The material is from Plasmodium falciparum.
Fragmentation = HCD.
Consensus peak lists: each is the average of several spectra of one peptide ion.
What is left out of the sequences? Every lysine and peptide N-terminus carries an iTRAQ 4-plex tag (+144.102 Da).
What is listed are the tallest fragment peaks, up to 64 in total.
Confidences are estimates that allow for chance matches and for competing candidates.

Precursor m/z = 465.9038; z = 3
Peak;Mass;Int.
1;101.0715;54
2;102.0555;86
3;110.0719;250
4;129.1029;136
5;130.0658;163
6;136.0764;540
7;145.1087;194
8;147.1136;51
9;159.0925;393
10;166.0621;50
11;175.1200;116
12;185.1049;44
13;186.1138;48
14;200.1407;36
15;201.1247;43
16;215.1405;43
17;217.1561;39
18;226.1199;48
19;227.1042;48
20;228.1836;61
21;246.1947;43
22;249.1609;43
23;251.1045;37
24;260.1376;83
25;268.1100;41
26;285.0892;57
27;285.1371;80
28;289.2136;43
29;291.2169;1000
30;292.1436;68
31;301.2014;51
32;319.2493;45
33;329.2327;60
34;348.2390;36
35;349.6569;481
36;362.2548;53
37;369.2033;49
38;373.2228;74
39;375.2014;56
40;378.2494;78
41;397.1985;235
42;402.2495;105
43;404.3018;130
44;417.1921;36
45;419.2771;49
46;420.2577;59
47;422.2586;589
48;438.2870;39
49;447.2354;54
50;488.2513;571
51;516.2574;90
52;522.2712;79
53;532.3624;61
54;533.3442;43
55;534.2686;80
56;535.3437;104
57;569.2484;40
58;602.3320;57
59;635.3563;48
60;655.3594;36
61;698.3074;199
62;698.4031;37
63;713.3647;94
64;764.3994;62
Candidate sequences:
1. DHWDYIMK: 0.99
Mods: only the fixed ones
Calculated mass: 1394.6896 Da
Bond coverage: 7 of 7
Peak labels: y1 = 291.2169, y2 = 422.2586, y3 = 535.3437, y4 = 698.4031, b1 = 260.1376, b2 = 397.1985, b3(2+) = 292.1436, b4 = 698.3074, b4(2+) = 349.6569, a2 = 369.2033, imm. H = 110.0719, imm. Y = 136.0764, imm. W = 159.0925, whole tag = 145.1087